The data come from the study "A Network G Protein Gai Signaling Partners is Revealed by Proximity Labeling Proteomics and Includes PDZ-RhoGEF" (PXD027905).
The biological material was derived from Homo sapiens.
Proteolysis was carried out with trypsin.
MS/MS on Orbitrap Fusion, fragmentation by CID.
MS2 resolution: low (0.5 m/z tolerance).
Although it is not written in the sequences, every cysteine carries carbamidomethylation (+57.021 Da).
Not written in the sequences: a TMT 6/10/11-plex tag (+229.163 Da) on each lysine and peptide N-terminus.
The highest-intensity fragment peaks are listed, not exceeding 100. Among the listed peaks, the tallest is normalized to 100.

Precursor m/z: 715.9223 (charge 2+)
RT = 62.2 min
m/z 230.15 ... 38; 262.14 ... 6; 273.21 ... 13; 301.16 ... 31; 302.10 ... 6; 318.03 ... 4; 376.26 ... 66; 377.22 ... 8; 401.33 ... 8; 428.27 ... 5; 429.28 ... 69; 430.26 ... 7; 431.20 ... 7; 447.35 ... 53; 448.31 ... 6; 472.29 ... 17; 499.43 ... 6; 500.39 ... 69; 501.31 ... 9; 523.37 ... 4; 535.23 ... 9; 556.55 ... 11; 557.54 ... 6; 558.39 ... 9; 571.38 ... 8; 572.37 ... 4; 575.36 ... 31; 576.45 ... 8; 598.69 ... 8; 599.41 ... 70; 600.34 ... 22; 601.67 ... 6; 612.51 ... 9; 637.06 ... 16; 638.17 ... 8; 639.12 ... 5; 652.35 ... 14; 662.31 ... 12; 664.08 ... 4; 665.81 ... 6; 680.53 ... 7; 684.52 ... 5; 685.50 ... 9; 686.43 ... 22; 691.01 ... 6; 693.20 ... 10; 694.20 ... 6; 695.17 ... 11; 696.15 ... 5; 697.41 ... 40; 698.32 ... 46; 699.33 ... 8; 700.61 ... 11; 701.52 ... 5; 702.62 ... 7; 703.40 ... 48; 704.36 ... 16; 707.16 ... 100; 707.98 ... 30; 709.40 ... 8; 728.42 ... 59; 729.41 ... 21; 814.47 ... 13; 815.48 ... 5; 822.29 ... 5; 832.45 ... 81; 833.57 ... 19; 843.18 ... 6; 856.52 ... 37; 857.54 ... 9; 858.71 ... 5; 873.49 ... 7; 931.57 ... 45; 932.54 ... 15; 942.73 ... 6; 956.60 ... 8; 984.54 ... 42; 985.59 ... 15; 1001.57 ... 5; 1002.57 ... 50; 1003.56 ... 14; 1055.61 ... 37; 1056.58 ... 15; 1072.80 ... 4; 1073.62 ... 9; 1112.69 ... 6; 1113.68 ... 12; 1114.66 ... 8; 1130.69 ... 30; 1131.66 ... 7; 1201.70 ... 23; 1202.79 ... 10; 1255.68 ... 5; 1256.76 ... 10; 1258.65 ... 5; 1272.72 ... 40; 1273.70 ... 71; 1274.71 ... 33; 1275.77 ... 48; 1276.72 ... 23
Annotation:
  376.26 y1 +K
  447.35 y2 +A
  575.36 y3 +Q
  703.40 y4 +Q
  832.45 y5 +E
  931.57 y6 +V
  1002.57 y7 +A
  1130.69 y8 +Q
  301.16 b1 +A
  429.28 b2 +Q
  500.39 b3 +A
  599.41 b4 +V
  728.42 b5 +E
  856.52 b6 +Q
  984.54 b7 +Q
  1055.61 b8 +A
  558.39 y3-NH3
  686.43 y4-NH3
  814.47 y5-H2O
  1112.69 y8-H2O
  273.21 a1
  401.33 a2
  472.29 a3
  571.38 a4
  956.60 a7
  707.16 precursor-H2O++
  377.22 y1 iso1
  448.31 y2 iso1
  501.31 b3 iso1
  576.45 y3 iso1
  600.34 b4 iso1
  704.36 y4 iso1
  729.41 b5 iso1
  833.57 y5 iso1
  857.54 b6 iso1
  932.54 y6 iso1
  1003.56 y7 iso1
  1056.58 b8 iso1
  1131.66 y8 iso1
Top candidate: AQAVEQQAK
P(correct): 99%
Elemental formula: C56[13C]8H109N15[15N]2O19
Backbone bonds with an ion: 8 of 8
Source protein: Nucleosome-remodeling factor subunit BPTF (BPTF, Q12830)
Location: 2035-2043
Taxon: Homo sapiens
Observed mass: 1429.830 Da